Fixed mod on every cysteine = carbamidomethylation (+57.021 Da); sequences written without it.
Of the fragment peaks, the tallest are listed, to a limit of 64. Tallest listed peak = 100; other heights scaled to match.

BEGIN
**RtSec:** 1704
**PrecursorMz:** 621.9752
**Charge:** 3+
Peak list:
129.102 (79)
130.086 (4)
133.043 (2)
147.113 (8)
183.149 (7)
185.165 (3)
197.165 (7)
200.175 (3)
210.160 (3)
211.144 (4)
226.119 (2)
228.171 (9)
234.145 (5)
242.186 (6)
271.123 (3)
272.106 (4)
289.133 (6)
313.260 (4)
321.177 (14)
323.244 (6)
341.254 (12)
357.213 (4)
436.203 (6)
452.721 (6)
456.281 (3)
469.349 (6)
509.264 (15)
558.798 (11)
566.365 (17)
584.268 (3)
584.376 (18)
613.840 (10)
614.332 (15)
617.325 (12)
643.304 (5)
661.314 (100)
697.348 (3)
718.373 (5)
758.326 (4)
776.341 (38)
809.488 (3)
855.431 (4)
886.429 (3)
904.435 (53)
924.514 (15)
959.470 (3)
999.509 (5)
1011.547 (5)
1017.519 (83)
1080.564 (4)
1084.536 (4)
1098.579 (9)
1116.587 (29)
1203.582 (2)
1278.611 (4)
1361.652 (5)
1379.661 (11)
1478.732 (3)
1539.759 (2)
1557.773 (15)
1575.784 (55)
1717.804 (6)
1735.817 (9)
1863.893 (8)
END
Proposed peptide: KCPVTGHTQHTPTGGGTK - high
Chemical formula: C77H126N26O26S | Calculated mass: 1862.9057 Da | Share of listed intensity explained: 30% | Cleavages seen: 10 of 17 | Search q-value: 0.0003
Peak labels: 129.10 (y1-H2O) | 1575.78 (y16) | 1557.77 (y16-H2O) | 617.33 (y7) | 1379.66 (y14) | 1735.82 (y17) | 147.11 (y1) | 1717.80 (b17) | 289.13 (b2) | 718.37 (y8) | 1361.65 (y14-H2O) | 855.43 (y9) | 272.11 (b2-NH3) | 1084.54 (y11) | 1278.61 (y13) | 130.09 (y1-NH3) | 271.12 (b2-H2O) | 1478.73 (y15) | 133.04 (imm. C(cam)) | 1203.58 (y12-H2O)

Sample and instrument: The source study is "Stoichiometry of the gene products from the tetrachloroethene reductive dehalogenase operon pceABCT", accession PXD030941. Proteins were subjected to digestion with trypsin. Measured on Orbitrap Exploris 480.